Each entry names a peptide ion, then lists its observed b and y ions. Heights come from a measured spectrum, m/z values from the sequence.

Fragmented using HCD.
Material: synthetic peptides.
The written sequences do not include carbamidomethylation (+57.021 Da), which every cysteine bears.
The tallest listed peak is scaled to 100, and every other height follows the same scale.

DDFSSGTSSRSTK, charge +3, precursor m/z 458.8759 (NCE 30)
[147.1128,11%] = y1
[231.0612,30%] = b2
[248.1605,3%] = y2
[333.1825,4%] = y6++
[378.1296,5%] = b3
[383.7063,9%] = y7++
[412.2170,29%] = y8++
[455.7331,66%] = y9++
[491.2936,1%] = y4
[499.2491,100%] = y10++
[572.7833,45%] = y11++
[578.3256,9%] = y5
[630.2968,6%] = y12++
[665.3577,27%] = y6
[766.4053,11%] = y7
[823.4268,24%] = y8
[910.4589,17%] = y9
[997.4909,8%] = y10

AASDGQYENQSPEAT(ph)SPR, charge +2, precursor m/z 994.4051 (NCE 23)
[272.1717,20%] = y2
[359.2037,25%] = y3
[530.2205,20%] = b6
[540.2178,13%] = y4
[611.2549,12%] = y5
[693.2839,22%] = b7
[822.3264,50%] = b8
[837.3502,100%] = y7
[879.8520,13%] = y15++
[923.3680,39%] = y16++
[924.3823,64%] = y8
[1052.4408,10%] = y9
[1064.4280,42%] = b10
[1151.4600,50%] = b11
[1166.4838,42%] = y10
[1295.5264,21%] = y11
[1377.5553,7%] = b13
[1448.5924,8%] = b14
[1458.5897,19%] = y12

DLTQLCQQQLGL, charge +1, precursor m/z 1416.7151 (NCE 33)
[189.1234,7%] = y2
[229.1183,30%] = b2
[302.2074,10%] = y3
[330.1660,22%] = b3
[430.2660,6%] = y4
[458.2245,75%] = b4
[558.3246,6%] = y5
[571.3086,100%] = b5
[731.3392,39%] = b6
[859.3978,23%] = b7
[987.4564,31%] = b8
[1115.5150,25%] = b9
[1228.5990,9%] = b10

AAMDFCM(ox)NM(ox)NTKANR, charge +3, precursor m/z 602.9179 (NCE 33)
[143.0815,62%] = b2
[175.1190,42%] = y1
[274.1220,6%] = b3
[289.1619,34%] = y2
[360.1990,75%] = y3
[389.1489,17%] = b4
[482.7351,28%] = y8++
[488.2939,34%] = y4
[556.2528,38%] = y9++
[589.3416,30%] = y5
[636.2681,91%] = y10++
[703.3846,32%] = y6
[709.8023,64%] = y11++
[767.3158,100%] = y12++
[832.8360,32%] = y13++
[850.4200,17%] = y7
[964.4629,26%] = y8

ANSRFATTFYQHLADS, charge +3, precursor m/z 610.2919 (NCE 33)
[106.0499,86%] = y1
[186.0873,22%] = b2
[221.0768,81%] = y2
[324.1666,6%] = b6++
[374.6905,4%] = b7++
[405.1980,5%] = y4
[425.2143,4%] = b8++
[490.7273,8%] = y8++
[542.2569,100%] = y5
[580.2802,7%] = b10++
[644.3094,6%] = b11++
[647.3260,58%] = b6
[670.3155,25%] = y6
[712.8389,41%] = b12++
[748.3737,65%] = b7
[769.3810,27%] = b13++
[804.8995,8%] = b14++
[833.3788,62%] = y7
[849.4213,78%] = b8
[862.4130,27%] = b15++
[980.4472,30%] = y8
[996.4897,45%] = b9
[1081.4949,10%] = y9
[1159.5531,19%] = b10
[1287.6117,51%] = b11

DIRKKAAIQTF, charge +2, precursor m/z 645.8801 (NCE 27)
[166.0863,14%] = y1
[267.1339,22%] = y2
[385.2194,3%] = b3
[395.1925,13%] = y3
[448.7874,12%] = b8++
[508.2766,3%] = y4
[512.8167,93%] = b9++
[513.3143,39%] = b4
[531.8246,6%] = y9++
[563.3406,94%] = b10++
[588.3666,100%] = y10++
[641.4093,11%] = b5
[650.3508,4%] = y6
[712.4464,8%] = b6
[783.4835,14%] = b7
[896.5676,41%] = b8
[906.5407,4%] = y8
[1024.6262,21%] = b9

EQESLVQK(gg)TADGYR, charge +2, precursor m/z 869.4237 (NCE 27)
[175.1190,10%] = y1
[258.1085,16%] = b2
[338.1823,3%] = y2
[387.1510,8%] = b3
[395.2037,37%] = y3
[474.1831,7%] = b4
[510.2307,14%] = y4
[526.7596,3%] = y8++
[576.2938,4%] = y9++
[581.2678,21%] = y5
[587.2672,11%] = b5
[632.8359,4%] = y10++
[676.3519,8%] = y11++
[682.3155,46%] = y6
[686.3356,10%] = b6
[740.8732,11%] = y12++
[804.9025,4%] = y13++
[814.3941,3%] = b7
[924.4534,44%] = y7
[1052.5120,100%] = y8
[1056.5320,6%] = b8
[1151.5803,68%] = y9
[1157.5797,2%] = b9
[1264.6644,18%] = y10
[1343.6438,5%] = b11
[1351.6964,26%] = y11
[1480.7390,18%] = y12
[1563.7285,1%] = b13

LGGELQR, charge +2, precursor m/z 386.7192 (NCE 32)
[171.1128,9%] = b2
[175.1190,29%] = y1
[228.1343,2%] = b3
[303.1775,5%] = y2
[357.1768,3%] = b4
[416.2616,19%] = y3
[545.3042,4%] = y4
[602.3256,27%] = y5
[659.3471,100%] = y6

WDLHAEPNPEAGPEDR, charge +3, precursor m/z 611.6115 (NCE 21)
[258.6243,4%] = y4++
[287.1350,2%] = y5++
[290.1459,1%] = y2
[302.1135,1%] = b2
[322.6536,3%] = y6++
[425.1981,3%] = b7++
[435.7012,100%] = y8++
[482.2196,24%] = b8++
[516.2413,13%] = y4
[530.7460,9%] = b9++
[541.2491,11%] = y10++
[552.2565,2%] = b4
[573.2627,39%] = y5
[595.2673,38%] = b10++
[623.2936,2%] = b5
[630.7858,20%] = b11++
[644.2998,54%] = y6
[659.2966,9%] = b12++
[752.3362,14%] = b6
[773.3424,5%] = y7
[823.8739,1%] = y15++
[849.3890,1%] = b7
[870.3952,21%] = y8
[963.4319,45%] = b8
[1189.5272,1%] = b10

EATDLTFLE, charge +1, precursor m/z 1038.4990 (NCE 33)
[261.1445,65%] = y2
[302.1347,39%] = b3
[417.1616,100%] = b4
[530.2457,61%] = b5
[631.2933,48%] = b6
[778.3618,25%] = b7

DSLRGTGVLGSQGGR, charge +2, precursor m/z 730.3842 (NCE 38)
[175.1190,18%] = y1
[203.0663,9%] = b2
[232.1404,3%] = y2
[289.1619,7%] = y3
[316.1503,2%] = b3
[417.2205,4%] = y4
[450.2509,1%] = b9++
[472.2514,11%] = b4
[504.2525,5%] = y5
[529.2729,1%] = b5
[561.2739,22%] = y6
[572.8127,5%] = y12++
[586.3069,1%] = b12++
[614.8177,1%] = b13++
[629.3547,6%] = y13++
[630.3206,2%] = b6
[672.8707,100%] = y14++
[674.3580,23%] = y7
[687.3420,5%] = b7
[773.4265,6%] = y8
[786.4105,16%] = b8
[830.4479,23%] = y9
[899.4945,10%] = b9
[931.4955,12%] = y10
[956.5160,8%] = b10
[988.5170,49%] = y11
[1043.5480,6%] = b11
[1144.6182,2%] = y12
[1171.6066,3%] = b12
[1228.6281,2%] = b13
[1285.6495,3%] = b14

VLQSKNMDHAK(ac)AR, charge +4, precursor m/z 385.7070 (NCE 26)
[175.1190,8%] = y1
[213.1598,9%] = b2
[246.1561,7%] = y2
[312.6824,23%] = y5++
[370.1959,8%] = y6++
[400.5365,10%] = y10+++
[416.2616,21%] = y3
[435.7162,8%] = y7++
[443.2227,24%] = y11+++
[480.9174,96%] = y12+++
[487.2987,37%] = y4
[492.7376,31%] = y8++
[556.7851,17%] = y9++
[600.3011,100%] = y10++
[624.3576,21%] = y5
[664.3304,10%] = y11++
[739.3846,10%] = y6
[870.4250,6%] = y7
[984.4680,6%] = y8